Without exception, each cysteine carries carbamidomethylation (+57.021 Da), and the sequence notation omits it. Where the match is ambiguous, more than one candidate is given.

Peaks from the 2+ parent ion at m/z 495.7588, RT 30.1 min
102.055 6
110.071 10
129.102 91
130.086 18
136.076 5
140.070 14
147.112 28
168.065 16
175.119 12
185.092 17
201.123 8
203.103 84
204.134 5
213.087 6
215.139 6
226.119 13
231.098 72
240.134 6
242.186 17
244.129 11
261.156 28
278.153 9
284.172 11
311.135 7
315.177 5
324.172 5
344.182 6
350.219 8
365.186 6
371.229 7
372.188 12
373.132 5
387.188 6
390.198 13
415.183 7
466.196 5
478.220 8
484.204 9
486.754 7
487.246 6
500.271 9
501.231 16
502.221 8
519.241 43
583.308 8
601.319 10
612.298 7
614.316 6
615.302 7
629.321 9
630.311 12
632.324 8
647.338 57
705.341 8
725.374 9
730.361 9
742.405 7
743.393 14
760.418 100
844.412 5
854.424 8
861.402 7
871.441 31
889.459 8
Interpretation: TELKEENK
Est. probability: 99%
Theoretical neutral mass: 989.5029 Da | Precursor error: +0.1 ppm | Matched intensity: 76% | Bond coverage: 7 of 7 | Residues whose order the peaks leave open: none
Fragment matches:
imm. E	102.06
y1-18	129.10
y1-17	130.09
y1	147.11
a2	203.10
b2-18	213.09
b2	231.10
int. LK	242.19
y2-17	244.13
y2	261.16
y5(2+)	324.17
b3	344.18
int. ELK	371.23
y3-18	372.19
int. EEN	373.13
int. KEE	387.19
y3	390.20
prec-18(2+)	486.75
prec-17(2+)	487.25
int. ELKE	500.27
y4-18	501.23
y4-17	502.22
y4	519.24
b5-18	583.31
b5	601.32
y5-18	629.32
y5-17	630.31
y5	647.34
b6	730.36
y6-18	742.41
y6-17	743.39
y6	760.42
b7	844.41
y7-18	871.44
y7	889.46

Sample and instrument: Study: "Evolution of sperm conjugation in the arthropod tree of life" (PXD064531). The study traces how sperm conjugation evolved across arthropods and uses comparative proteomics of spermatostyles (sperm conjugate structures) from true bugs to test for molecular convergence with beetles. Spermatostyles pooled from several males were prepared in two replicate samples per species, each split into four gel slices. Recorded for this sample: organism: Cuerna striata; material: spermatostyles (pooled from several males); extract: SDS-PAGE gel slice, in-gel tryptic digest; fraction: gel slice 3. Protease: trypsin. These spectra were measured on Orbitrap Fusion Lumos.